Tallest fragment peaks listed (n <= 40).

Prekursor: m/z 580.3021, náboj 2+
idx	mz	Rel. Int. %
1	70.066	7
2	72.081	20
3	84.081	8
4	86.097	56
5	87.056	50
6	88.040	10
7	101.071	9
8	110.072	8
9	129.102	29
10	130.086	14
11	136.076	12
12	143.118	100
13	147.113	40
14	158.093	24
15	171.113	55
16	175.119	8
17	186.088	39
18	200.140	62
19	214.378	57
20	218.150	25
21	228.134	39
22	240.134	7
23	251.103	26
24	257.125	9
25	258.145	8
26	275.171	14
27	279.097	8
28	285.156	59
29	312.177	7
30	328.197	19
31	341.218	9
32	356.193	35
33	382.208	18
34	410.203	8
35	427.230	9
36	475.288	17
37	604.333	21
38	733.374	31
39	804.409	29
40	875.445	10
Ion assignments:
147.113  y(1) +K
275.171  y(2) +Q
475.288  y(4) +SL
604.333  y(5) +E
733.374  y(6) +E
804.409  y(7) +A
875.445  y(8) +A
171.113  b(2) +GL
285.156  b(3) +N
356.193  b(4) +A
427.230  b(5) +A
129.102  y(1)-18
130.086  y(1)-17
258.145  y(2)-17
410.203  b(5)-17
143.118  a(2)
328.197  a(4)
158.093  internal-NA-28
186.088  internal-NA
200.140  internal-LN-28
228.134  internal-LN
257.125  internal-NAA
84.081  immonium K-17
86.097  immonium L/I
87.056  immonium N
101.071  immonium Q
Best hit: GLNAAEESLQK
Certainty: very high, 99%
Calculated mass: 1158.5881 Da
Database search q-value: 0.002
Taxon: Cryptococcus neoformans
Precursor neutral mass: 1158.590 Da
Specificity: one end was not made by the enzyme

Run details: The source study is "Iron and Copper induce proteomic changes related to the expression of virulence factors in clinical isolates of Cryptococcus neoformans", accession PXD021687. Sample organism: Cryptococcus neoformans VNI. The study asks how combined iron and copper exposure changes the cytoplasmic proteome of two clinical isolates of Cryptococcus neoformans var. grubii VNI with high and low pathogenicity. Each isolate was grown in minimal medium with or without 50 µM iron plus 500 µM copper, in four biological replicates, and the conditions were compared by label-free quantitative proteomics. Sample conditions: strain: clinical isolate 2807 (VNI); material: cytoplasmic protein extract of yeast cells; medium: minimal medium. Proteolytic enzyme: trypsin. Instrument of acquisition: Q Exactive HF.